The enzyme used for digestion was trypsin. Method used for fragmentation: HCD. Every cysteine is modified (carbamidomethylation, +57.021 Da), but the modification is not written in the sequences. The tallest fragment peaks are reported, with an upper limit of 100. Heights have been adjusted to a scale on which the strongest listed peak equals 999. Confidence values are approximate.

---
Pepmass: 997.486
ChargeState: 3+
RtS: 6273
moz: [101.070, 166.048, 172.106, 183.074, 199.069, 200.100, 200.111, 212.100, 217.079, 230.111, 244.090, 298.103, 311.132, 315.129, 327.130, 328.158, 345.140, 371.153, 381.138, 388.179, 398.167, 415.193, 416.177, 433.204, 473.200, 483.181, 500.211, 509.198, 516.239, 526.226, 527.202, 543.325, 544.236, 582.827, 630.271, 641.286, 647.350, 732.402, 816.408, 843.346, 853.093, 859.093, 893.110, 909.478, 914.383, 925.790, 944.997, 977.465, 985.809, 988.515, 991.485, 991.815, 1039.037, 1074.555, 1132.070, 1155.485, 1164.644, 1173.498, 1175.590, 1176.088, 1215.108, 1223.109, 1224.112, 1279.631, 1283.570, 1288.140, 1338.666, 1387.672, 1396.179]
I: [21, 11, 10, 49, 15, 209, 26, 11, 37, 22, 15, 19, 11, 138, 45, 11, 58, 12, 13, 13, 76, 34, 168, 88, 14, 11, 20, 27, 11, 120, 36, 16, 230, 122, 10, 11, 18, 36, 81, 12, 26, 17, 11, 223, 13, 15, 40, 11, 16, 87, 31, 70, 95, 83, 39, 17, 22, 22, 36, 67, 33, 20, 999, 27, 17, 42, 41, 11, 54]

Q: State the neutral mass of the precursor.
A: It is 2989.436 Da, since (m/z − 1.00728) × 3 gives that value.

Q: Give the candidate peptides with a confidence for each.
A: AQDTQPSDATSAPGAEGLEPPAAREPALSR
Probability correct: 0.99
Other contenders: none close

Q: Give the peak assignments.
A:
ion	m/z
Imm-Q	101.070
a2	172.106
b2-NH3	183.074
b2	200.100
b3-NH3	298.103
b3	315.129
internal-QDT-H2O	327.130
internal-QDT	345.140
internal-PSDA	371.153
a4	388.179
b4-H2O	398.167
b4	416.177
internal-QDTQ	473.200
a5	516.239
b5-H2O	526.226
y5	543.325
b5	544.236
y11^2	582.827
b6	641.286
y12^2	647.350
y14^2	732.402
b8	843.346
y18^2	909.478
b9	914.383
y19^2	944.997
y20^2	988.515
precursor-H2O^3	991.485
precursor-NH3^3	991.815
y21^2	1039.037
y22^2	1074.555
y23^2	1132.070
b12-H2O	1155.485
y11	1164.644
b12	1173.498
y24^2	1175.590
y24^2 isotope	1176.088
y25-H2O^2	1215.108
y25^2	1224.112
y26-NH3^2	1279.631
y26^2	1288.140
y27^2	1338.666
y28-NH3^2	1387.672
y28^2	1396.179

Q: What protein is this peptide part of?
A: Cyclic GMP-AMP synthase (CGAS, Q8N884), residues 88 to 117.

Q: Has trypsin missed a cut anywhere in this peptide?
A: Missed cleavage count: 1; located after R24.

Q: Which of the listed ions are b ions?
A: b2, b3, b4, b5, b6, b8, b9 and b12.